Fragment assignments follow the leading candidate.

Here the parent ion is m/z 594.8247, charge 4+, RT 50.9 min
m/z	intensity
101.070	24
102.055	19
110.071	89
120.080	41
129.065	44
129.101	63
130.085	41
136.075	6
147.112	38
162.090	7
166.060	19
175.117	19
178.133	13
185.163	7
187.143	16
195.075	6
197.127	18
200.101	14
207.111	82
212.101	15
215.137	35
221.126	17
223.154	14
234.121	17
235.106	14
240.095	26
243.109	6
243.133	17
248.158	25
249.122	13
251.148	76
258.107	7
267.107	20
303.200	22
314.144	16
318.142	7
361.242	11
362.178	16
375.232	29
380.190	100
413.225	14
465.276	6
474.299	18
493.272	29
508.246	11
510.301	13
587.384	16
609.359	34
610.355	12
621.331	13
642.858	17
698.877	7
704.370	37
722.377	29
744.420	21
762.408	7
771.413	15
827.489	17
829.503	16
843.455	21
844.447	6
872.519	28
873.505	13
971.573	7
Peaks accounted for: 147.112 y1 +K, 303.200 y3 +GV, 744.420 y7, 872.519 y8 +K, 971.573 y9 +V, 642.858 y12++ +ANQ, 771.413 y14++ +EQ, 251.148 b2 +IH, 380.190 b3 +E, 493.272 b4 +I, 621.331 b5 +Q, 722.377 b6 +T, 129.101 y1-H2O, 130.085 y1-NH3, 762.408 y14-H2O++, 362.178 b3-H2O, 704.370 b6-H2O, 223.154 a2, 465.276 a4, 187.143 int TI-CO, 197.127 int TI-H2O, 200.101 int QA, 215.137 int TI, 240.095 int EQ-H2O, 243.109 int NQ, 243.133 int EI, 258.107 int EQ, 267.107 int HE, 314.144 int QAN, 508.246 int HEIQ, 101.070 immonium Q, 102.055 immonium E, 110.071 immonium H
Proposed sequence: IHEIQTIEQANQVKAQLEGVK, probability 99%
Modified residues: none; Formula: C103H174N30O34; Theoretical neutral mass: 2375.2809 Da; Error: -4.7 ppm; Bond coverage: 12 of 20; Protein: Large ribosomal subunit protein bL9 (rplI, Q9X8U5); Neutral mass: 2375.270 Da; Residues whose order the peaks leave open: I1-H2, E8-Q9, A10-Q12, A15-E18, G19-V20

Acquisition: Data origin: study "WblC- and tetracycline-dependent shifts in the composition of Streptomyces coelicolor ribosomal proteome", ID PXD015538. The sample was obtained from Streptomyces coelicolor A3(2). YEME cultures treated with 0.25 µg/ml tetracycline for 2 h; 70S ribosomes purified by sucrose gradient, urea denatured, reduced, alkylated, trypsin digested, C18 cleaned; nanoLC C18 100 min gradient, Q Exactive HCD, label-free quantification in MaxQuant. Experimental condition: strain: A3(2); material: 70S ribosome fraction; genotype: wblC deletion mutant; treatment: tetracycline; dose: 0.25 µg/ml; time: 2 h. The protease here was trypsin. Acquired on Q Exactive with HCD.